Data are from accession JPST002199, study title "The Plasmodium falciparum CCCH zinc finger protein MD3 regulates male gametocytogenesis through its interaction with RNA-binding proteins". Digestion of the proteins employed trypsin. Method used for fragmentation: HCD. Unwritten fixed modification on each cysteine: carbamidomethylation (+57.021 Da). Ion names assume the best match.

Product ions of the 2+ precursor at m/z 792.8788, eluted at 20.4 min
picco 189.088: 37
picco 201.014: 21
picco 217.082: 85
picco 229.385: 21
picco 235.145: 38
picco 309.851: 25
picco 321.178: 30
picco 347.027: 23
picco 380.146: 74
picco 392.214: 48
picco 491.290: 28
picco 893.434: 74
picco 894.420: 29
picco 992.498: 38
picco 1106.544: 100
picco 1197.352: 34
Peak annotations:
- 321.18: y3 +SSK
- 392.21: y4 +A
- 893.43: y9
- 992.50: y10 +V
- 1106.54: y11 +N
- 217.08: b2 +SE
- 380.15: b3 +Y
- 189.09: a2
Call: SEYVNVNNSSVASSK
Reliability: 99%
Monoisotopic mass: 1583.7427 Da | Precursor error: +0.2 ppm | Observed mass: 1583.743 Da | Order taken from the database: S1-E2, N7-V11, S13-K15